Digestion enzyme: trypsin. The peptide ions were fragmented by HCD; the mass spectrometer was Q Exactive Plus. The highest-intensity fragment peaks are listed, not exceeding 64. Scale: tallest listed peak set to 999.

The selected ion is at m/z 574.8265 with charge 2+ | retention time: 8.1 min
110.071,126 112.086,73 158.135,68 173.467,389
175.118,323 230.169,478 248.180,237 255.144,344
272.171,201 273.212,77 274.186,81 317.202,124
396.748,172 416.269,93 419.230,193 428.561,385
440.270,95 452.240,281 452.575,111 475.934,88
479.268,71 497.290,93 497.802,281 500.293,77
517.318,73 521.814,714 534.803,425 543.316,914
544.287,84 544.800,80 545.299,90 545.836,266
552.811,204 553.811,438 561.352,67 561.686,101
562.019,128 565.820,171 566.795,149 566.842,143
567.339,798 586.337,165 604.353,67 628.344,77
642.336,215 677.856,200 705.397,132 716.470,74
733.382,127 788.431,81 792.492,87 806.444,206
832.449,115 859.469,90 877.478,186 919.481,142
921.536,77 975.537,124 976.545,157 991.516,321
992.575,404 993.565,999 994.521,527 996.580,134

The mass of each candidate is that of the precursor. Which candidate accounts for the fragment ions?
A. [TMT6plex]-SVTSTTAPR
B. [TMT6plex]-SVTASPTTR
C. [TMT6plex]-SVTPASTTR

[TMT6plex]-SVTSTTAPR, option A. Totals of matched b and y ions: 12 for A, 6 for B and 6 for C.

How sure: 0.99
Matched peaks:
230.169 intact tag
255.144 y2-NH3
175.118 y1
806.444 b6
272.171 y2
877.478 b7
565.820 parent-H2O++
586.337 b4-H2O
705.397 b5
733.382 y7
317.202 b1
832.449 y8
416.269 b2
545.299 y5
859.469 b7-H2O
788.431 b6-H2O
112.086 R-NH3 immonium
517.318 b3
604.353 b4